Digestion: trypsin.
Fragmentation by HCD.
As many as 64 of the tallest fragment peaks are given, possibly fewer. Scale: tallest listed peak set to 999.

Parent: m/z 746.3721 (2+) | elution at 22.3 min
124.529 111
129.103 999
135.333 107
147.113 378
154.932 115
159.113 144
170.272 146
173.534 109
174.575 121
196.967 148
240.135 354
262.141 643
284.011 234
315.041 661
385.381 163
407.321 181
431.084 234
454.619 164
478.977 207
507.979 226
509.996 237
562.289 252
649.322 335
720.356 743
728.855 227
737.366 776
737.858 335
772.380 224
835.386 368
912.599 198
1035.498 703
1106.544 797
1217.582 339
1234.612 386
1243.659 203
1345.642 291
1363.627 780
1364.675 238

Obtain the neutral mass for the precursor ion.
From (m/z − 1.00728) × 2 we get 1490.730 Da.

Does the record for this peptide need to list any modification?
No.

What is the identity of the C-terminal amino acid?
Lysine (K)

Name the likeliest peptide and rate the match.
KEQASLDASSNVDK
Reliability: 99%

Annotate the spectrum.
129.10: y1-H2O
147.11: y1
240.14: b2-H2O
262.14: y2
562.29: y5
649.32: y6
720.36: y7
737.37: p-H2O++
737.86: p-NH3++
772.38: b7
835.39: y8
1035.50: y10
1106.54: y11
1217.58: y12-NH3
1234.61: y12
1345.64: b13
1363.63: y13